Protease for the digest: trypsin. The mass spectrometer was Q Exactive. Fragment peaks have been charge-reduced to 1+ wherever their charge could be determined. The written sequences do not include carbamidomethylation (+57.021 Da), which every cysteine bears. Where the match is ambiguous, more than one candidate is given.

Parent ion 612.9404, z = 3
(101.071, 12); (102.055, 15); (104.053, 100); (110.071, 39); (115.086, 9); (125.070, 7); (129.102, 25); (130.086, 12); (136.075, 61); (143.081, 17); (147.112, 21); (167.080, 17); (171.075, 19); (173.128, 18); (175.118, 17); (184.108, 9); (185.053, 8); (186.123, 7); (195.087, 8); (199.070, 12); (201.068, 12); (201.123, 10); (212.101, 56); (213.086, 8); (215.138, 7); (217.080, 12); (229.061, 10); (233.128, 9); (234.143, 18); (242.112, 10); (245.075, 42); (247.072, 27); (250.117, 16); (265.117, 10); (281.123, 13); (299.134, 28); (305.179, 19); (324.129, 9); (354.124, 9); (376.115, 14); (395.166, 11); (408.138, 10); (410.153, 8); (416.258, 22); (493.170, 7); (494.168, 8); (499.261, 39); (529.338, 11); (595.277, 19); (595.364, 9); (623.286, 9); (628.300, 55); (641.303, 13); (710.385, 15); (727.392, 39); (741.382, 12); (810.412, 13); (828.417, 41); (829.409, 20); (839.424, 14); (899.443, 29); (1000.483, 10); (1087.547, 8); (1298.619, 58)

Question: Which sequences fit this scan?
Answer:
#1 MN[+0.9840]EYPNSTASIEGHASK 98%

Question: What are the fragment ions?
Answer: [(147.112, "y1"), (234.143, "y2"), (305.179, "y3"), (499.261, "y5"), (628.300, "y6"), (741.382, "y7"), (828.417, "y8"), (899.443, "y9"), (1000.483, "y10"), (1298.619, "y13"), (247.072, "b2"), (376.115, "b3"), (129.102, "y1-H2O"), (130.086, "y1-NH3"), (810.412, "y8-H2O"), (641.303, "y13-NH3^2"), (229.061, "b2-H2O"), (173.128, "internal SI-CO"), (184.108, "internal PN-CO"), (195.087, "internal GH"), (201.123, "internal SI"), (212.101, "internal PN"), (217.080, "internal N[+0.9840]E-CO"), (245.075, "internal N[+0.9840]E"), (281.123, "internal PNS-H2O"), (299.134, "internal PNS"), (324.129, "internal EGH"), (395.166, "internal EGHA"), (408.138, "internal N[+0.9840]EY"), (102.055, "Imm-E"), (104.053, "Imm-M"), (110.071, "Imm-H"), (136.075, "Imm-Y")]

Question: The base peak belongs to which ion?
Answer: The annotation at m/z 104.053 is Imm-M, which stands for the immonium ion of methionine.

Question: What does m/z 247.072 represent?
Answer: m/z 247.072 is labelled b2, which refers to the first 2 residues (MN), charge 1+.